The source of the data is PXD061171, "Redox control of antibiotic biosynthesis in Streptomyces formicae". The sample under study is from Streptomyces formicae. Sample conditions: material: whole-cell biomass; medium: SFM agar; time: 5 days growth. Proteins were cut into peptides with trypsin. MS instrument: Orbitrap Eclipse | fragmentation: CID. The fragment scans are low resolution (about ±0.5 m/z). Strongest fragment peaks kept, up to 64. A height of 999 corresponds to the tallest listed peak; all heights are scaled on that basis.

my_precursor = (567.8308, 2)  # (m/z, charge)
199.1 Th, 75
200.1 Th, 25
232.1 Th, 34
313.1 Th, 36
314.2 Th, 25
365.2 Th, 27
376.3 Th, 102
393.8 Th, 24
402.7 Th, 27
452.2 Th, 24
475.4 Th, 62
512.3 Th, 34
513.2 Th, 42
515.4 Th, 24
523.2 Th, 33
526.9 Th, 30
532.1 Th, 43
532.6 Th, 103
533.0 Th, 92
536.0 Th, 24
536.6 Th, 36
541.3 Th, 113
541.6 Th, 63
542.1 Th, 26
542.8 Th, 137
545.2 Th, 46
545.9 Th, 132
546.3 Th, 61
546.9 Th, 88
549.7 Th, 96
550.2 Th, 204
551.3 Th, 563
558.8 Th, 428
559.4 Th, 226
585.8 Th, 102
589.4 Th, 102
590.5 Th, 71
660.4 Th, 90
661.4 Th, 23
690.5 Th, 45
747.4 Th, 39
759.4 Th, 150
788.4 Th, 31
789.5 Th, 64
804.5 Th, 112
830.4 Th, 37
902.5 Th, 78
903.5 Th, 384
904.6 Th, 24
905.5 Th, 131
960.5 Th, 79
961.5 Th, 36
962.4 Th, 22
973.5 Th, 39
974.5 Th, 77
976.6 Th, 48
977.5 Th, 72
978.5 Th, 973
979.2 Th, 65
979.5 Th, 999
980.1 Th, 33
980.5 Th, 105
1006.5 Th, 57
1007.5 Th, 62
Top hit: (+304.21)-AVNTGGVGR
Confidence: firm
Modifications: a TMTpro tag on the N-terminus
Formula: C41[13C]7H84N14[15N]2O15
Calculated monoisotopic mass: 1133.6478 Da
Precursor error: -0.6 ppm
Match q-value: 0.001
Peptide ends: one end was not made by the enzyme
Stretches of unproven order: none
Explained peaks:
- y2, 232.1
- y6, 546.3
- y7, 660.4
- y8, 759.4
- b1, 376.3
- b2, 475.4
- b3, 589.4
- b4, 690.5
- b5, 747.4
- b6, 804.5
- b7, 903.5
- b8, 960.5
- y3-H2O, 313.1
- precursor-H2O^2+, 558.8
- y7 isotope, 661.4
- b7 isotope, 904.6
- b8 isotope, 961.5